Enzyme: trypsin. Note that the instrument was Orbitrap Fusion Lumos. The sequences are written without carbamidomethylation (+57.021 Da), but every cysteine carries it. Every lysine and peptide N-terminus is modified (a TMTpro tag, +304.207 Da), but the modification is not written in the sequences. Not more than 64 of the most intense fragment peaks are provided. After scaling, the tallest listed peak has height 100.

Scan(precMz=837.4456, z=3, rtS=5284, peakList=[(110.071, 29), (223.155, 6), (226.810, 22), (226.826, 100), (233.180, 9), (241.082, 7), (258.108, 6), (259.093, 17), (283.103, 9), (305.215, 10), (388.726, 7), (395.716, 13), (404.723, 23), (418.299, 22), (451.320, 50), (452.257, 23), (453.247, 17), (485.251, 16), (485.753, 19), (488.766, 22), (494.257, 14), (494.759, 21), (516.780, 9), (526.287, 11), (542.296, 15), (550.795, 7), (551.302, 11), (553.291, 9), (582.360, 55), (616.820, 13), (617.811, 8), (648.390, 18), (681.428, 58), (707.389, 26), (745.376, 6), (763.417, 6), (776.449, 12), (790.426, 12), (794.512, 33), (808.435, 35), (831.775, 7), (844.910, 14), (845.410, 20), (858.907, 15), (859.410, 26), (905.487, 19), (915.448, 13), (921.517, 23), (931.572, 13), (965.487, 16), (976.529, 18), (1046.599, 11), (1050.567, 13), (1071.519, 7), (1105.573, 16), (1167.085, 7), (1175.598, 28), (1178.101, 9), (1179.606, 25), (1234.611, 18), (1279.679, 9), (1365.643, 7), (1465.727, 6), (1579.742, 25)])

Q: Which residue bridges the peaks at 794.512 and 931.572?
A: Observed difference: 137.060. Matching residue: histidine (H). Residue mass: 137.059.

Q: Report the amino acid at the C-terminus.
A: Lysine (K)

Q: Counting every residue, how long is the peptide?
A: The peptide is 16 residues long.

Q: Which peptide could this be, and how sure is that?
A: ITEQEAQ(deam)EMVDHLVMK
ID confidence: 0.99
Competing matches: none

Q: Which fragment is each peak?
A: 681.428 y3, 582.360 y2, 451.320 y1, 794.512 y4, 110.071 imm(H), 859.410 b12++ iso1, 1579.742 b11, 418.299 b1, 905.487 b5, 648.390 b3, 1234.611 b8, 976.529 b6, 1105.573 b7, 858.907 b12++, 931.572 y5, 915.448 b13++, 776.449 b4, 1046.599 y6, 305.215 intact tag, 831.775 p-NH3+++, 1365.643 b9

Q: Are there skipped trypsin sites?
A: The peptide contains none.

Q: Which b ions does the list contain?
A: b1, b3, b4, b5, b6, b7, b8, b9, b11, b12 and b13.

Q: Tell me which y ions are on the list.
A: y1, y2, y3, y4, y5 and y6.

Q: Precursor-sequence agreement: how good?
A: From the calculated m/z, 837.4424, an error of +3.8 ppm follows.